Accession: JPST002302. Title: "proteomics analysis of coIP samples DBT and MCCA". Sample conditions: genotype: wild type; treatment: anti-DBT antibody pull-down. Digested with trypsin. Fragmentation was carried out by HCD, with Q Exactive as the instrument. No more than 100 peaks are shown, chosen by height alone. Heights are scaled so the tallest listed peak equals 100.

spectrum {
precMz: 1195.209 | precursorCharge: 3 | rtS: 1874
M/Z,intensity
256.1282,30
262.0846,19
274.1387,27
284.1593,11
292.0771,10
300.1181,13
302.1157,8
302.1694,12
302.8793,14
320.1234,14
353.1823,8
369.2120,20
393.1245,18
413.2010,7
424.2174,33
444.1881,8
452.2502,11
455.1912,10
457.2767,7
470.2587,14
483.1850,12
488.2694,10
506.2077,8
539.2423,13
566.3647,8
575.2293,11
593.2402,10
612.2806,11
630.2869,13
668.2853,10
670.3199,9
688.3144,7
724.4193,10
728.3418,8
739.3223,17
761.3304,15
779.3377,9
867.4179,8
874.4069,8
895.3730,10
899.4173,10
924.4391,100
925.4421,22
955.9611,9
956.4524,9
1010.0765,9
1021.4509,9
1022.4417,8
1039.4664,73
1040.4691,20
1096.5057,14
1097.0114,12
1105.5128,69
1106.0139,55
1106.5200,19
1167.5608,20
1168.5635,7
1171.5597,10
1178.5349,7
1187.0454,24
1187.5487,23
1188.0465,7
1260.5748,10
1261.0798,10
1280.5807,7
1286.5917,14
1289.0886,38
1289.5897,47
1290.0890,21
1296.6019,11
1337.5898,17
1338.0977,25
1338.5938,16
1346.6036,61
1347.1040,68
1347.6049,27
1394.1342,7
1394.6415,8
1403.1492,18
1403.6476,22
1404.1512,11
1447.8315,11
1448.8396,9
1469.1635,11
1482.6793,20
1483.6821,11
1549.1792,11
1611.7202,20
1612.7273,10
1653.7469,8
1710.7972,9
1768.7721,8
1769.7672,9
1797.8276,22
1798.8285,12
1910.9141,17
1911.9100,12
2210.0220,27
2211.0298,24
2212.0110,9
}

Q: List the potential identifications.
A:
* SVSLTC[Carbamidomethyl]MIN[Deamidated]GFYPSDISVEWEKN[Deamidated]GKAEDNYK [99%]

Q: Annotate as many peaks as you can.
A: b_3-H2O 256.1282 | internal TC[Carbamidomethyl] 262.0846 | b_3 274.1387 | internal SLT-H2O 284.1593 | internal C[Carbamidomethyl]M 292.0771 | internal PSD 300.1181 | internal SLT 302.1694 | internal N[Deamidated]GF 320.1234 | b_4-H2O 369.2120 | internal TC[Carbamidomethyl]M 393.1245 | internal PSDI 413.2010 | y_3 424.2174 | b_5-H2O 470.2587 | internal N[Deamidated]GFY 483.1850 | b_5 488.2694 | internal LTC[Carbamidomethyl]M 506.2077 | y_4 539.2423 | b_6-H2O 630.2869 | y_5 668.2853 | y_6 739.3223 | b_7-H2O 761.3304 | b_7 779.3377 | y_7 867.4179 | b_8-H2O 874.4069 | y_15++ 899.4173 | y_8 924.4391 | y_8 13C 925.4421 | y_16++ 955.9611 | y_9-H2O 1021.4509 | y_9-NH3 1022.4417 | y_9 1039.4664 | y_9 13C 1040.4691 | y_19-H2O++ 1096.5057 | y_19-H2O++ 13C 1097.0114 | y_19++ 1105.5128 | y_19++ 13C 1106.0139 | y_19++ 13C2 1106.5200 | y_10 1167.5608 | y_10 13C 1168.5635 | y_20-NH3++ 1178.5349 | y_20++ 1187.0454 | y_20++ 13C 1187.5487 | y_20++ 13C2 1188.0465 | y_21++ 1260.5748 | y_21++ 13C 1261.0798 | y_22++ 1289.0886 | y_22++ 13C 1289.5897 | y_22++ 13C2 1290.0890 | y_11 1296.6019 | y_23-H2O++ 1337.5898 | y_23-H2O++ 13C 1338.0977 | y_23-H2O++ 13C2 1338.5938 | y_23++ 1346.6036 | y_23++ 13C 1347.1040 | y_23++ 13C2 1347.6049 | y_24-H2O++ 1394.1342 | y_24-H2O++ 13C 1394.6415 | y_24++ 1403.1492 | y_24++ 13C 1403.6476 | y_24++ 13C2 1404.1512 | y_12 1482.6793 | y_12 13C 1483.6821 | y_13 1611.7202 | y_13 13C 1612.7273 | y_14 1710.7972 | b_16-H2O 1768.7721 | b_16-H2O 13C 1769.7672 | y_15 1797.8276 | y_15 13C 1798.8285 | y_16 1910.9141 | y_16 13C 1911.9100 | y_19 2210.0220 | y_19 13C 2211.0298

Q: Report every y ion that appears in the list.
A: y3, y4, y5, y6, y7, y8, y9, y10, y11, y12, y13, y14, y15, y16, y19, y20, y21, y22, y23 and y24.

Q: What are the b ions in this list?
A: b3, b5 and b7.